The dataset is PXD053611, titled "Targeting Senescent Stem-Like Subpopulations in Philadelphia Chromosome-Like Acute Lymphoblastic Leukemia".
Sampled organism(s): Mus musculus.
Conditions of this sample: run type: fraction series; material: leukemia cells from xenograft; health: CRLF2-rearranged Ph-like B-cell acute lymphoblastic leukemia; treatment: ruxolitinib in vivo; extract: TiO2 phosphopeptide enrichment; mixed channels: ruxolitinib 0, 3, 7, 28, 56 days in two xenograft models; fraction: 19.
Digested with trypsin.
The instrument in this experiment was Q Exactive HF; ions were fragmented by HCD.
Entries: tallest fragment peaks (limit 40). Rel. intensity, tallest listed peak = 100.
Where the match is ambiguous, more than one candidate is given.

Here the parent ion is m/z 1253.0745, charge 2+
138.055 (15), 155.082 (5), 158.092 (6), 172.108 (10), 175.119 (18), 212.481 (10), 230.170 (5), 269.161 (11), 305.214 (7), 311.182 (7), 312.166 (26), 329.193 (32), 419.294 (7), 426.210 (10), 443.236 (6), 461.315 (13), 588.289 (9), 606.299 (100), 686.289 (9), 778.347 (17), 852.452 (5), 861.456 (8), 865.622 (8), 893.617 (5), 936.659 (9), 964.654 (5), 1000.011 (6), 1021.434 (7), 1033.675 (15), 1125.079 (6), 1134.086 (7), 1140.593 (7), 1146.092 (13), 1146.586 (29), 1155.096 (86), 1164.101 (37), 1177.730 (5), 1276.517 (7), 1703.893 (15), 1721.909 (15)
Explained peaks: 175.119 y1, 329.193 y3, 443.236 y4, 606.299 y5, 778.347 y7, 1021.434 y9, 461.315 b1, 893.617 b2, 964.654 b3, 158.092 y1-NH3, 311.182 y3-H2O, 312.166 y3-NH3, 426.210 y4-NH3, 1276.517 y12-H3PO4, 1033.675 b4-H3PO4, 865.622 a2, 936.659 a3, 155.082 int PG, 305.214 whole tag
Best hit: [+304.2071]-RK[+304.2071]AS[+79.9663]GS[+79.9663]ENEGDYNPGR
P(correct): 0.99
Mass error: +0.0 ppm
Explained intensity: 49%
Bonds covered: 9 of 15
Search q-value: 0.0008
Organism: Mus musculus
Neutral mass: 2504.134 Da
Order not fixed by the main ion series: S4-E7, N8-E9, G10-D11, P14-G15